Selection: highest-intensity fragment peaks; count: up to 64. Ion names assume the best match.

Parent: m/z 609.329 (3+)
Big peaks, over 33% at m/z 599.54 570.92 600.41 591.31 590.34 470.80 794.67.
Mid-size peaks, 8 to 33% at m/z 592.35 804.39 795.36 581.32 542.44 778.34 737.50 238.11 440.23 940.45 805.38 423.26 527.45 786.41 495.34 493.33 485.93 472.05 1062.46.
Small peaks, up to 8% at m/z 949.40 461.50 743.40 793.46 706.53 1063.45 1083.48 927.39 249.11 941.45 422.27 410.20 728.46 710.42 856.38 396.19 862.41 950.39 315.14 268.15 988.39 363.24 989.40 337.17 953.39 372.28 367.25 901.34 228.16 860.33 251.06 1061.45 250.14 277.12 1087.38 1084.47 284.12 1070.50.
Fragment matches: -
Interpretation: no confident match
Observed mass: 1824.965 Da

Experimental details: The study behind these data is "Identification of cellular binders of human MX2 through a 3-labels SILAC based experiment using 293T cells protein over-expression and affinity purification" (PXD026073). The analysed material came from Homo sapiens. The study searches for cellular proteins that bind the interferon-induced antiviral protein MX2 in human 293T cells. Tagged MX2, MX1, the MX2 R11-13A mutant, GFP or GFP fused to the MX2 amino-terminal domain, or empty vector were over-expressed in cells labelled by 3-plex SILAC, affinity purified, pooled and compared by binding protein ratios. Conditions of this sample: strain: 293T; material: cell lysate; extract: streptavidin affinity purification. The enzyme used for digestion was trypsin. Instrument used: LTQ Orbitrap Velos. Fragment masses are of low resolution, good to about 0.5 m/z.